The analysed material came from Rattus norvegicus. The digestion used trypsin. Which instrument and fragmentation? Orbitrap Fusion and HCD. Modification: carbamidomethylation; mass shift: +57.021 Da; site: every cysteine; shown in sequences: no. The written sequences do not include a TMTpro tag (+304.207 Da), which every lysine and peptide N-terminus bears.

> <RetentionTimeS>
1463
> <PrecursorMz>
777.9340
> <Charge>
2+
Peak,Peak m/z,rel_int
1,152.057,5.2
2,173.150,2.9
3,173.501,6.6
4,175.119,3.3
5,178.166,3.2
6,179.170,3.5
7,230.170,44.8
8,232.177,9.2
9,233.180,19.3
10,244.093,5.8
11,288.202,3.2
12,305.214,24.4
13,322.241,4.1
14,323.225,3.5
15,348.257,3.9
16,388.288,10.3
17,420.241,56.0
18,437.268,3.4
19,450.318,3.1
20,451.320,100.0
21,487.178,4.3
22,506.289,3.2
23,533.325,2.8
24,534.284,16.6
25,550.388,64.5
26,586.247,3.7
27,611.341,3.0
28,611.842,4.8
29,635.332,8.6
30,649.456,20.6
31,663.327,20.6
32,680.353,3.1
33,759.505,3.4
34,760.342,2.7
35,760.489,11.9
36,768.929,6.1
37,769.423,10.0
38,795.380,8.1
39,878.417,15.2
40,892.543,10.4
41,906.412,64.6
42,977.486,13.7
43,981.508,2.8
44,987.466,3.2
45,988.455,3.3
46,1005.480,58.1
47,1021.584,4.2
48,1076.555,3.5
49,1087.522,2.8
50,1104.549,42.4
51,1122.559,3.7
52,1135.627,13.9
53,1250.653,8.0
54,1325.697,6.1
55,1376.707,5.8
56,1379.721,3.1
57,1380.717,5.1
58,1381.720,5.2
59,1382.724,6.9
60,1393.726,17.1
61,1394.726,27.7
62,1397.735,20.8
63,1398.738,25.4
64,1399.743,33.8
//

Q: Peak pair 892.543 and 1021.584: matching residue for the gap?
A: The residue mass of glutamate (E) is 129.043, which matches the gap of 129.041.

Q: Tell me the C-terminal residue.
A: The residue is lysine (K).

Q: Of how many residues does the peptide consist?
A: The peptide is 8 residues long.

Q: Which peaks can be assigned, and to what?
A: 451.320: y1; 550.388: y2; 649.456: y3; 892.543: y5; 1021.584: y6; 1135.627: y7; 420.241: b1; 534.284: b2; 663.327: b3; 906.412: b5; 1005.480: b6; 1104.549: b7; 759.505: y4-H2O; 760.489: y4-NH3; 760.342: b4-H2O; 987.466: b6-H2O; 988.455: b6-NH3; 1087.522: b7-NH3; 506.289: a2; 635.332: a3; 878.417: a5; 977.486: a6; 1076.555: a7; 768.929: parent-H2O^2+; 769.423: parent-NH3^2+; 244.093: internal NE; 487.178: internal NEDQ; 305.214: cleaved tag

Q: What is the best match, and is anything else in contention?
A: DNEDQVVK
Confidence: 99%
Runners-up: -

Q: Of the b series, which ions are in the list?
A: b1, b2, b3, b5, b6 and b7.